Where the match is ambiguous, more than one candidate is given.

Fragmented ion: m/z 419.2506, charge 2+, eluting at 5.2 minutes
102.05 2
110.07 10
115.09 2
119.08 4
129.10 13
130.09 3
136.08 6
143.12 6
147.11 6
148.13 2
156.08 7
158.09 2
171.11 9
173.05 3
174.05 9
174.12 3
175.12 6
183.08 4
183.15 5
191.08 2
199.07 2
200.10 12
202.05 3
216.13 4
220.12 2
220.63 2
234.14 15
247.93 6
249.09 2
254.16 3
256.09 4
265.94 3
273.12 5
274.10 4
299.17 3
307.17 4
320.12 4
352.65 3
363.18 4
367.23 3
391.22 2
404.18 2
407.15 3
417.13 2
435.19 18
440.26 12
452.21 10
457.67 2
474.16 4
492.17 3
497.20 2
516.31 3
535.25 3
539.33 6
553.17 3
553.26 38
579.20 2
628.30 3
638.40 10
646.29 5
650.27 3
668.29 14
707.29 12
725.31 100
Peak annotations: 440.26 (y4), 200.10 (b2), 638.40 (y6), 539.33 (y5), 175.12 (y1), 183.08 (b2-NH3), 299.17 (b3), 220.63 (y4++), 158.09 (y1-NH3)
Proposed sequence: AQVVPPAR (90%)
Formula: C37H64N12O10
Calculated mass: 836.4868 Da
Intensity explained: 12%
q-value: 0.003
Measured neutral mass: 836.487 Da

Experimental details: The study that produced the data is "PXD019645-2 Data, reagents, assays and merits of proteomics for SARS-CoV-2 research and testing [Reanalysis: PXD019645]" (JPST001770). The protease used was trypsin. Tandem mass spectra were obtained on Orbitrap Fusion Lumos.